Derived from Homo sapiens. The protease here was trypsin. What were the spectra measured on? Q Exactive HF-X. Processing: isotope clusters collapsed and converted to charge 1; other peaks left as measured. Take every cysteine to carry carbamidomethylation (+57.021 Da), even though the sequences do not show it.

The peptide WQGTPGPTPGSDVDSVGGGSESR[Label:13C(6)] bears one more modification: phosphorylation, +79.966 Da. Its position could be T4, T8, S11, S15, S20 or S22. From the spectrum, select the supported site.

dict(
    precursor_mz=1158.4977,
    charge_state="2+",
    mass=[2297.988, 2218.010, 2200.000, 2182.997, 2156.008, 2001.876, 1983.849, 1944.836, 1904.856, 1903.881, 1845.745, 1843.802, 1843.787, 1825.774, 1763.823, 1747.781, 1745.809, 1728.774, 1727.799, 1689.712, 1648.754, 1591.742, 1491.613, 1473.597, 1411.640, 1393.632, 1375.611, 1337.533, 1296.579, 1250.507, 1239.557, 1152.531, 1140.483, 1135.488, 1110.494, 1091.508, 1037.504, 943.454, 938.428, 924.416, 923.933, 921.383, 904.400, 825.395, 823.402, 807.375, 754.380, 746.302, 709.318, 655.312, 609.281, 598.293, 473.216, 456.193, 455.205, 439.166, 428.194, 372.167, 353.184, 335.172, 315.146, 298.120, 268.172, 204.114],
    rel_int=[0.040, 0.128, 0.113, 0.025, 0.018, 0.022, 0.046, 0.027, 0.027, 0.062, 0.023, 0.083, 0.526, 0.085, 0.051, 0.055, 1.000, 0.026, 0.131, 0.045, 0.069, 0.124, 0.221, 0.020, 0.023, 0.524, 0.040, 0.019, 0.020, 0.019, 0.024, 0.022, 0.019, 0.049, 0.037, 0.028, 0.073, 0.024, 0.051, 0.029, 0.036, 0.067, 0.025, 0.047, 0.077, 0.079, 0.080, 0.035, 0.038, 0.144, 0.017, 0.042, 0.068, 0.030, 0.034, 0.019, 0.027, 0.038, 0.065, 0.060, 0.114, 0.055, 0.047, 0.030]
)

The modified residue is S15: WQGTPGPTPGSDVDS[Phospho]VGGGSESR[Label:13C(6)]. Putting the modification on S15 matches y9 at 921.383, y11 at 1135.488 and y12 at 1250.507; putting it on S11 does not. Judged by y6 at 598.293, y7 at 655.312 and y8 at 754.380, the fit is to S15 and not to S20. Looking at y9 at 921.383, y11 at 1135.488 and y15 at 1491.613, the match is with S15, not with T8.

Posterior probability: 99%
Peaks accounted for: y2 at 268.172 | y6 at 598.293 | y7 at 655.312 | y8 at 754.380 | y9 at 921.383 | y11 at 1135.488 | y12 at 1250.507 | y13 at 1337.533 | y15 at 1491.613 | y15 2+ at 746.302 | y17 at 1689.712 | y19 at 1843.787 | y20 at 1944.836 | y21 at 2001.876 | b2 at 315.146 | b3 at 372.167 | b4 at 473.216 | b8 at 825.395 | y9-H3PO4 at 823.402 | y10-H3PO4 at 938.428 | y11-H3PO4 at 1037.504 | y12-H3PO4 at 1152.531 | y13-H3PO4 at 1239.557 | y14-H3PO4 at 1296.579 | y15-H3PO4 at 1393.632 | y15-H2O at 1473.597 | y17-H3PO4 at 1591.742 | y18-H3PO4 at 1648.754 | y19-H3PO4 at 1745.809 | y19-H2O at 1825.774 | y20-H3PO4 2+ at 923.933 | y21-H3PO4 at 1903.881 | y21-H2O at 1983.849 | b2-NH3 at 298.120 | b4-H2O at 455.205 | b4-NH3 at 456.193 | b6-H2O at 609.281 | b8-H2O at 807.375 | internal-TPGP at 353.184